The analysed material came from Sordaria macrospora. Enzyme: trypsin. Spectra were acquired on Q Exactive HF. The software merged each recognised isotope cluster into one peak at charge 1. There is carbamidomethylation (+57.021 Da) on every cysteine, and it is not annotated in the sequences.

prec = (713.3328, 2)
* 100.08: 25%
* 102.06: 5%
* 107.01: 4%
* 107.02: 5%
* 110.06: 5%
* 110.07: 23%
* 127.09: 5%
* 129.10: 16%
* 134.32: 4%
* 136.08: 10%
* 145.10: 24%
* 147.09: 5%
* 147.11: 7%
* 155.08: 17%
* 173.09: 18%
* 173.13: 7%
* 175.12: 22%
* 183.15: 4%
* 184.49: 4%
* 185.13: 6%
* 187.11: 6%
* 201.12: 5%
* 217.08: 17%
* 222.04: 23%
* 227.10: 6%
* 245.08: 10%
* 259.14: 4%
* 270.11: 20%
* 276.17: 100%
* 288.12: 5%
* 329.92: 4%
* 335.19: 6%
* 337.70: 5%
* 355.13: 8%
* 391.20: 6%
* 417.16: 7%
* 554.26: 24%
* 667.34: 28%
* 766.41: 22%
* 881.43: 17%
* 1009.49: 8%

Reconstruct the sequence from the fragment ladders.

Given a precursor m/z of 713.3328 and a charge of 2+, the neutral mass equals 1424.651 Da.

The y-ion series, read from the C-terminus, with a start of 19.018 (water plus a proton):
y1 175.12: +156.10 = R
y2 276.17: +101.05 = T
y3 391.20: +115.03 = D
y4 554.26: +163.06 = Y
y5 667.34: +113.08 = L/I
y6 766.41: +99.07 = V
y7 881.43: +115.02 = D
y8 1009.49: +128.06 = Q
The whole peptide (MH+) lies 416.17 above the last y ion, matching a gap of unknown composition

Reading the b ions from the N-terminus, with a proton (1.007) as the start:
b2 173.09: +172.08 = a gap (could be A + T, in either order)
b3 288.12: +115.03 = D
b4 417.16: +129.04 = E

From these steps alone: <172.08>DEQDVLYDTR. Read L as L or I.

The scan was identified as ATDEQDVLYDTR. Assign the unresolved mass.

Gap 172.08 -> AT (172.085)
Peptide mass: 1424.642 Da (calculated).

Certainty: 90%
Interpreted peaks: y1 175.12, y2 276.17, y3 391.20, y4 554.26, y5 667.34, y6 766.41, y7 881.43, y8 1009.49, b2 173.09, b3 288.12, b4 417.16, y2-NH3 259.14, b2-H2O 155.08, b3-H2O 270.11, a2 145.10, TD internal 217.08, DE internal 245.08, imm(E) 102.06, imm(Y) 136.08